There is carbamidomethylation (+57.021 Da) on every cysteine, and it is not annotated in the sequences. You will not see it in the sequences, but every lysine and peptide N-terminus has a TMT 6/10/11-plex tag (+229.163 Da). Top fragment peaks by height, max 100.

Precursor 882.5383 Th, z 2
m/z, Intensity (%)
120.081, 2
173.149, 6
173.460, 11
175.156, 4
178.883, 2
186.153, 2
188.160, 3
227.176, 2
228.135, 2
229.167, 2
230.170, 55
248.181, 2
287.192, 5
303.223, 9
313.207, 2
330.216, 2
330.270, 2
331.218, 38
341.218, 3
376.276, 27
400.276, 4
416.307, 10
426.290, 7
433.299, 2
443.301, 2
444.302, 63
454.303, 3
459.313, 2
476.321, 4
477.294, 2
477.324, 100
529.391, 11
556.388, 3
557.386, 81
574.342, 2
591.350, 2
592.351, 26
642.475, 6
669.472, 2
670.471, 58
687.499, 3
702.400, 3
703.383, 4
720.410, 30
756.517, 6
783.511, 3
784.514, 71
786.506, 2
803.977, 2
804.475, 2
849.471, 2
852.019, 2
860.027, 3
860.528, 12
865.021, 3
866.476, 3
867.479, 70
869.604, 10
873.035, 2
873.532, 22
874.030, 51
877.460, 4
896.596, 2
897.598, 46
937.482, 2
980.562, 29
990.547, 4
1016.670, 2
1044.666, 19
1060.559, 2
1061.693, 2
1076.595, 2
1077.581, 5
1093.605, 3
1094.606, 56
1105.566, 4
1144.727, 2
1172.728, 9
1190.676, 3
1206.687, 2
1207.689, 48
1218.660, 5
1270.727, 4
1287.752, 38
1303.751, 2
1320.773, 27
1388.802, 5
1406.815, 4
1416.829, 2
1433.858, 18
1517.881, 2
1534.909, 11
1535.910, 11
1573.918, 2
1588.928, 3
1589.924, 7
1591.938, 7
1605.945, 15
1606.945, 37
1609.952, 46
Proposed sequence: TLLLNIFQDTK
How sure: near certain
PTMs: only the fixed ones; Theoretical neutral mass: 1763.0599 Da; Mass error: +1.2 ppm; Share of listed intensity explained: 80%; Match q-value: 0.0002; Protein match: ERO1-like protein beta (ERO1B, Q86YB8); Protein positions: 341-351; Residues whose order the peaks leave open: none
Peaks accounted for: 376.276 (y1), 477.324 (y2), 592.351 (y3), 720.410 (y4), 867.479 (y5), 980.562 (y6), 1094.606 (y7), 1207.689 (y8), 1320.773 (y9), 1433.858 (y10), 331.218 (b1), 444.302 (b2), 557.386 (b3), 670.471 (b4), 784.514 (b5), 897.598 (b6), 1044.666 (b7), 1172.728 (b8), 1287.752 (b9), 1388.802 (b10), 459.313 (y2-18), 574.342 (y3-18), 702.400 (y4-18), 703.383 (y4-17), 849.471 (y5-18), 1076.595 (y7-18), 1077.581 (y7-17), 1303.751 (y9-17), 1416.829 (y10-17), 426.290 (b2-18), 1270.727 (b9-17), 303.223 (a1), 416.307 (a2), 529.391 (a3), 642.475 (a4), 756.517 (a5), 869.604 (a6), 1016.670 (a7), 1144.727 (a8), 873.532 (prec-18^2+), 874.030 (prec-17^2+), 227.176 (internal LL), 228.135 (internal LN), 341.218 (internal LLN), 454.303 (internal LLLN), 120.081 (immonium F), 230.170 (tag ion)

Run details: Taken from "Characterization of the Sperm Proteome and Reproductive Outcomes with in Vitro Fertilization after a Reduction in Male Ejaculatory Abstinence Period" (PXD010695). Species of origin: Homo sapiens. Conditions of this sample: material: sperm from semen; clinical group: normal. The protease here was trypsin. The measurements used Orbitrap Fusion as the mass spectrometer and HCD for fragmentation.